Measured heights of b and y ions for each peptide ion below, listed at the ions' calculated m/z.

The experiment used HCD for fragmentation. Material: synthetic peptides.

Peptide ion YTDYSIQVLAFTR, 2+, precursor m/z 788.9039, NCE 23
1312.690 <609> (y11)
1197.663 <350> (y10)
1154.573 <120> (b10)
1083.536 <160> (b9)
1034.599 <929> (y9)
970.452 <200> (b8)
947.567 <490> (y8)
871.383 <110> (b7)
834.483 <999> (y7)
743.325 <180> (b6)
706.425 <480> (y6)
656.848 <130> (y11++)
630.241 <130> (b5)
607.356 <619> (y5)
543.209 <190> (b4)
494.272 <699> (y4)
423.235 <440> (y3)
380.145 <390> (b3)
276.167 <270> (y2)
265.118 <250> (b2)
175.119 <90> (y1)

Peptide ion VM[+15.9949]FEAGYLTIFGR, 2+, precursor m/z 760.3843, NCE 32
1273.658 <999> (y11)
1126.589 <330> (y10)
997.547 <679> (y9)
926.509 <619> (y8)
869.488 <140> (y7)
706.425 <220> (y6)
651.281 <30> (b6)
594.259 <10> (b5)
593.341 <190> (y5)
523.222 <70> (b4)
492.293 <90> (y4)
394.180 <140> (b3)
379.209 <160> (y3)
247.111 <559> (b2)
232.140 <100> (y2)
175.119 <50> (y1)

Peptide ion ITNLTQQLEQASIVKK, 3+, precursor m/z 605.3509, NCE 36
1372.779 <350> (y12)
1271.732 <310> (y11)
1143.673 <519> (y10)
1015.615 <889> (y9)
902.531 <999> (y8)
850.981 <120> (y15++)
800.457 <220> (y14++)
799.431 <150> (b7)
773.488 <440> (y7)
743.435 <140> (y13++)
686.893 <260> (y12++)
645.429 <569> (y6)
636.370 <80> (y11++)
574.392 <629> (y5)
487.360 <170> (y4)
442.266 <70> (b4)
374.276 <500> (y3)
329.182 <739> (b3)
275.208 <739> (y2)
215.139 <709> (b2)
147.113 <400> (y1)

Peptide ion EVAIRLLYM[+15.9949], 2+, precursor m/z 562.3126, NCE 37
958.572 <40> (b8)
895.507 <290> (y7)
824.470 <90> (y6)
795.509 <110> (b7)
711.386 <120> (y5)
682.425 <70> (b6)
569.341 <100> (b5)
442.201 <20> (y3)
329.117 <509> (y2)
300.155 <60> (b3)
229.118 <160> (b2)
166.053 <999> (y1)

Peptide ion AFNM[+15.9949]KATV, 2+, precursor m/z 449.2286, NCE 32
826.413 <50> (y7)
780.371 <100> (b7)
679.344 <999> (y6)
608.286 <180> (b5)
565.301 <300> (y5)
480.191 <120> (b4)
418.266 <639> (y4)
413.710 <160> (y7++)
340.176 <80> (y6++)
333.156 <190> (b3)
290.171 <30> (y3)
219.134 <509> (y2)
219.113 <589> (b2)
118.086 <629> (y1)

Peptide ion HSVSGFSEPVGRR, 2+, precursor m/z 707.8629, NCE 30
1277.660 <170> (y12)
1240.607 <490> (b12)
1190.628 <230> (y11)
1091.559 <190> (y10)
1027.484 <60> (b10)
831.363 <390> (b8)
800.437 <100> (y7)
639.333 <330> (y12++)
615.289 <190> (b6)
595.817 <230> (y11++)
584.363 <669> (y5)
324.167 <200> (b3)
225.098 <609> (b2)
175.119 <999> (y1)

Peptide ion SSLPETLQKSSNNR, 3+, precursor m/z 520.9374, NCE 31
1047.554 <40> (y9)
946.506 <30> (y8)
833.422 <90> (y7)
737.386 <10> (y13++)
705.364 <120> (y6)
693.870 <110> (y12++)
637.328 <999> (y11++)
588.802 <80> (y10++)
577.269 <160> (y5)
524.281 <150> (y9++)
490.237 <40> (y4)
473.757 <20> (y8++)
417.215 <10> (y7++)
175.119 <30> (y1)
175.071 <80> (b2)

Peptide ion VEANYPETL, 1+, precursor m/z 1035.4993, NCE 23
904.405 <110> (b8)
807.388 <70> (y7)
803.357 <70> (b7)
736.351 <50> (y6)
674.314 <30> (b6)
622.308 <180> (y5)
577.262 <450> (b5)
459.245 <999> (y4)
414.198 <60> (b4)
300.155 <20> (b3)
233.150 <10> (y2)

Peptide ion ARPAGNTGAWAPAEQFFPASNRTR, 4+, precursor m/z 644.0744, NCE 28
1053.522 <60> (b11)
982.485 <40> (b10)
953.471 <20> (y17++)
924.961 <30> (y16++)
889.442 <140> (y15++)
796.406 <440> (b9)
760.884 <999> (y13++)
725.369 <60> (b8)
712.357 <70> (y12++)
676.839 <50> (y11++)
668.347 <20> (b7)
612.318 <40> (y10++)
567.300 <30> (b6)
548.288 <20> (y9++)
531.271 <40> (y14+++)
527.265 <130> (b11++)
507.592 <260> (y13+++)
491.746 <100> (b10++)
398.707 <50> (b9++)
363.188 <30> (b8++)
334.677 <20> (b7++)
228.146 <20> (b2)

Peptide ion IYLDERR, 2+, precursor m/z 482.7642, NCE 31
851.437 <120> (y6)
790.409 <150> (b6)
688.374 <280> (y5)
634.308 <50> (b5)
575.290 <190> (y4)
505.266 <110> (b4)
460.263 <360> (y3)
426.222 <999> (y6++)
390.239 <50> (b3)
344.690 <340> (y5++)
331.220 <430> (y2)
288.148 <120> (y4++)
277.155 <649> (b2)
175.119 <659> (y1)

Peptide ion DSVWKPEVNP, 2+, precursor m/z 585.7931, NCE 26
1055.516 <440> (b9)
968.520 <30> (y8)
941.473 <340> (b8)
869.452 <380> (y7)
842.404 <90> (b7)
713.362 <30> (b6)
683.372 <180> (y6)
616.309 <40> (b5)
555.277 <130> (y5)
488.214 <150> (b4)
484.764 <80> (y8++)
471.240 <30> (b8++)
458.225 <20> (y4)
302.135 <120> (b3)
230.114 <210> (y2)
203.066 <110> (b2)
116.071 <999> (y1)

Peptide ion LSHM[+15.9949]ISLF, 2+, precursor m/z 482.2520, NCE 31
798.418 <80> (b7)
685.334 <390> (b6)
598.302 <250> (b5)
485.218 <430> (b4)
399.713 <20> (b7++)
343.171 <110> (b6++)
338.182 <180> (b3)
299.655 <10> (b5++)
279.170 <150> (y2)
201.123 <90> (b2)
166.086 <999> (y1)